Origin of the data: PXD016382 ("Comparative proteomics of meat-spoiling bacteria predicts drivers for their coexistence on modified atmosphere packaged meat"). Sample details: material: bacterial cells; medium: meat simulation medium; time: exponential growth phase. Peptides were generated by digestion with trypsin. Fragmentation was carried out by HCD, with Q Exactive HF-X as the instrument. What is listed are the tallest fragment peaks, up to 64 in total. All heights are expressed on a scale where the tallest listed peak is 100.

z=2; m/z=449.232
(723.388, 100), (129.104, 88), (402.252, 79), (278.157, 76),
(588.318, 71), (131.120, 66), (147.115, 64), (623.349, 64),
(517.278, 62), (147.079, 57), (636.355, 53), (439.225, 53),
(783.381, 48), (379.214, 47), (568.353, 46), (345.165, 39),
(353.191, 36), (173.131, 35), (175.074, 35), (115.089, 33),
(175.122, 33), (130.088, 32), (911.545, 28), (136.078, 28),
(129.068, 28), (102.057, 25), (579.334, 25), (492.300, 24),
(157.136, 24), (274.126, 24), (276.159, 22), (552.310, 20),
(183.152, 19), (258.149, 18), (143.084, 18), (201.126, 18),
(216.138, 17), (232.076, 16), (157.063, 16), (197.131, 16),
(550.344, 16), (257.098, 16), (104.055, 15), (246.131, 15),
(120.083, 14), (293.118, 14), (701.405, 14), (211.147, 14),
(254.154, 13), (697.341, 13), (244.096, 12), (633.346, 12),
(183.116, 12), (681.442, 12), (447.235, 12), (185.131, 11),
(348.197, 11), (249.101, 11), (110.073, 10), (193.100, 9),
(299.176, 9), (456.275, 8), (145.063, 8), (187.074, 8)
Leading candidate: SSSGSLGFR - 99%
Modified residues: none
Formula: C37H60N12O14
Explained intensity: 25%
Backbone bonds with an ion: 6 of 8
Organism: Brochothrix thermosphacta
Precursor neutral mass: 896.449 Da
Order not fixed by the main ion series: G7-F8
Identified fragments: 723.388 (y7) | 147.079 (a2) | 636.355 (y6) | 379.214 (y3) | 353.191 (y7-H2O²⁺) | 175.074 (b2) | 175.122 (y1) | 579.334 (y5) | 492.300 (y4) | 258.149 (int(GSL)) | 157.063 (b2-H2O) | 120.083 (imm(F)) | 244.096 (b3-H2O)